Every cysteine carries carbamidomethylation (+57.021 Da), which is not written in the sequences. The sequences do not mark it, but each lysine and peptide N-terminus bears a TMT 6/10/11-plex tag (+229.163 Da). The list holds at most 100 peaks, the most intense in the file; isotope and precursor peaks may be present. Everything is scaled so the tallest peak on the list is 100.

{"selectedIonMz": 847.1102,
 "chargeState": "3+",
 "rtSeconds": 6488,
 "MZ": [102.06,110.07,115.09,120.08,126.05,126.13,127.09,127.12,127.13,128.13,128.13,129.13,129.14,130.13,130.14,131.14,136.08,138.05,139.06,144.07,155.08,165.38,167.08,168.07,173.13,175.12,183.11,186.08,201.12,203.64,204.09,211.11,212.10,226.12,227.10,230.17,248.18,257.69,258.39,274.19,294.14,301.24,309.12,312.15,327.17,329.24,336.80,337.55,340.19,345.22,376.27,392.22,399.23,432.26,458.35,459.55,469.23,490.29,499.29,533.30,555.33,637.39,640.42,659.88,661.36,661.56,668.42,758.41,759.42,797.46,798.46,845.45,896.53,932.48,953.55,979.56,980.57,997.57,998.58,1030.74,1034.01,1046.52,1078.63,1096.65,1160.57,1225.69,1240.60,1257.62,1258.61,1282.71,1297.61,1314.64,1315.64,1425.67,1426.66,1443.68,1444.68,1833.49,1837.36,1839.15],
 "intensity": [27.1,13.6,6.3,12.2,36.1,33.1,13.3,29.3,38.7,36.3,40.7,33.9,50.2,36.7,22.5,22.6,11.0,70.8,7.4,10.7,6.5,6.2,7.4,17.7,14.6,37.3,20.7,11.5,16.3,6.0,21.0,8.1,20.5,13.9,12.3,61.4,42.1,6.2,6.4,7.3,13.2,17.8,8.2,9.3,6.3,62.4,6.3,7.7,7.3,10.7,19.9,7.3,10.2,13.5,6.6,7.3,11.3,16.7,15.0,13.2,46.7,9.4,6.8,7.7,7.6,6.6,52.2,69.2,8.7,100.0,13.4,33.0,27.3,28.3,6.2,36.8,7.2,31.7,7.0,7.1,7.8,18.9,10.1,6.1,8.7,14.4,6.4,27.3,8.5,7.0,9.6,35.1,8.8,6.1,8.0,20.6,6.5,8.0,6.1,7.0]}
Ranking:
  VPEIEVTVEGPNNSSPQTSAVR [99%]
PTMs: only the fixed ones
Elemental formula: C105[13C]4H180N29[15N]O39
Monoisotopic mass: 2538.3129 Da
Bond coverage: 20 of 21
Protein match: General transcription factor II-I (Gtf2i, Q9ESZ8)
Residues: 681-702
Observed mass: 2538.309 Da
Peak identities:
  797.46 b5
  758.41 y7
  329.24 b1
  230.17 tag ion
  668.42 b4
  129.14 tag reporter
  555.33 b3
  128.13 tag reporter
  127.13 tag reporter
  175.12 y1
  979.56 b7-H2O
  130.13 tag reporter
  128.13 tag reporter
  1314.64 y13
  129.13 tag reporter
  126.13 tag reporter
  845.45 y8
  997.57 b7
  127.12 tag reporter
  932.48 y9
  1257.62 y12
  896.53 b6
  102.06 immonium E
  131.14 tag reporter
  130.14 tag reporter
  183.11 int. VT-H2O
  1443.68 y14
  212.10 int. PN
  1046.52 y10
  301.24 a1
  201.12 int. VT
  173.13 int. VT-CO
  1225.69 b9
  226.12 int. PQ
  432.26 y4
  798.46 b5 13C
  127.09 int. GP-CO
  533.30 y5
  227.10 int. PE
  469.23 int. PEIE
  345.22 y3
  1078.63 b8-H2O
  1297.61 y13-NH3
  1315.64 y13 13C
  759.42 y7 13C
  1160.57 y11
  1258.61 y12 13C
  1426.66 y14-NH3
  661.36 y6
  340.19 int. PEI
  274.19 y2
  980.57 b7-H2O 13C
  998.58 b7 13C
  1282.71 b10
  640.42 a4
  1444.68 y14 13C
  155.08 int. GP
  1240.60 y12-NH3
  327.17 int. PQT
  1425.67 y14-H2O
  1096.65 b8

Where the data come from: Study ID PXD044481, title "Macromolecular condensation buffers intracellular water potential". Taxonomy: Mus musculus. Proteolytic enzyme: trypsin. Mass spectrometer Q Exactive, fragmentation HCD.